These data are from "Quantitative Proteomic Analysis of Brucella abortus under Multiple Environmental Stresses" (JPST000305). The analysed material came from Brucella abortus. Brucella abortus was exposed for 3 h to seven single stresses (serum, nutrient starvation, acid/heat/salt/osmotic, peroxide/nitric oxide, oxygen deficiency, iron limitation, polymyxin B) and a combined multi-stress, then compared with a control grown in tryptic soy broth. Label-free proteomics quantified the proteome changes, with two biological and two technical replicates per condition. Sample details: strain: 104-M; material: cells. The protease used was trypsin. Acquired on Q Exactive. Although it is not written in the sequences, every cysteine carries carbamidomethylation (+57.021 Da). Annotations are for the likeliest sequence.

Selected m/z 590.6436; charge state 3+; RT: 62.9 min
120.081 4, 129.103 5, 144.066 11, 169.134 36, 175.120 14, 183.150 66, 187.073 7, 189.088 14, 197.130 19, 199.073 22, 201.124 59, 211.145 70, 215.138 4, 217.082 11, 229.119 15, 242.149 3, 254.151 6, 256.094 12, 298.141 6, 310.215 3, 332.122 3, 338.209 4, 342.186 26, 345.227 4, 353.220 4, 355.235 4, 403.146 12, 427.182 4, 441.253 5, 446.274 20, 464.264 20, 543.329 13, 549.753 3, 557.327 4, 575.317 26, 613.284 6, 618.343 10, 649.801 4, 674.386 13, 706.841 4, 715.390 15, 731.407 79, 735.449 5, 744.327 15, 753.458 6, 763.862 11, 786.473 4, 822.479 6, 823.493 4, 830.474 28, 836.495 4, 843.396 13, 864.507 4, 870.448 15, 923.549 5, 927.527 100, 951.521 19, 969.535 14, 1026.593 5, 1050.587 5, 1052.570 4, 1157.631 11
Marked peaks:
175.120	y1 +R
345.227	y3 +LG
446.274	y4 +T
575.317	y5 +E
674.386	y6 +V
731.407	y7 +G
830.474	y8 +V
927.527	y9 +P
464.264	y9++
1026.593	y10 +V
1157.631	y11 +M
217.082	b2 +DT
403.146	b4 +GE
613.284	b6 +PI
744.327	b7 +M
843.396	b8 +V
199.073	b2-H2O
256.094	b3-H2O
189.088	a2
169.134	internal VP-CO
183.150	internal PI-CO
187.073	internal GE
197.130	internal VP
201.124	internal VE-CO
211.145	internal PI
215.138	internal TL
229.119	internal VE
254.151	internal PVG
342.186	internal PIM
353.220	internal VPVG
441.253	internal PIMV
First choice: DTGEPIMVPVGVETLGR (0.99)
PTMs: none
Formula: C76H128N20O26S
Theoretical neutral mass: 1768.9029 Da
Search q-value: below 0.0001
From protein: ATP synthase subunit beta (atpD, Q57B88)
Organism: Brucella abortus
Residues the ladder does not order: D1-T2, G3-E4, P5-I6, L15-G16